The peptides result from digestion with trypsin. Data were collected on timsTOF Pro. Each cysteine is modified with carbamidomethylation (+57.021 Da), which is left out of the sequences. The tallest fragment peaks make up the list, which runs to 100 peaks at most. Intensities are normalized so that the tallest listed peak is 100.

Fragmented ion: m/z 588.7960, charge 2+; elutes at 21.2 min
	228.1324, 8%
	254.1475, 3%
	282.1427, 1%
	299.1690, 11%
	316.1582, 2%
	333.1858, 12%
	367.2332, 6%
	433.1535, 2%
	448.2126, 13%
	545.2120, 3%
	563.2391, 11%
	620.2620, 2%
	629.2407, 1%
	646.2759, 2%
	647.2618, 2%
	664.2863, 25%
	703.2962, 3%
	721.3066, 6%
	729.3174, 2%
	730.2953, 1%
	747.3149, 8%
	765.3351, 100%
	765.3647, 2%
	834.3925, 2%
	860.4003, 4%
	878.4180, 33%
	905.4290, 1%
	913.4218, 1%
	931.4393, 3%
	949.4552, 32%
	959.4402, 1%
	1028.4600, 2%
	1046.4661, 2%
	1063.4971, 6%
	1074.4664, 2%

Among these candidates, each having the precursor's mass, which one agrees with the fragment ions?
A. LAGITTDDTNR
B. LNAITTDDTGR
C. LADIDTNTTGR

B
Ion types: b and y; matched: 3 for A, 10 for B and 2 for C.

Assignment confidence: firm
Annotated peaks: 228.1324 -> b2, 282.1427 -> b3-NH3, 299.1690 -> b3, 316.1582 -> y3-NH3, 333.1858 -> y3, 433.1535 -> internal TTDD, 448.2126 -> y4, 563.2391 -> y5, 646.2759 -> y6-H2O, 647.2618 -> y6-NH3, 664.2863 -> y6, 765.3351 -> y7, 860.4003 -> y8-H2O, 878.4180 -> y8, 931.4393 -> y9-H2O, 949.4552 -> y9, 1046.4661 -> y10-NH3, 1063.4971 -> y10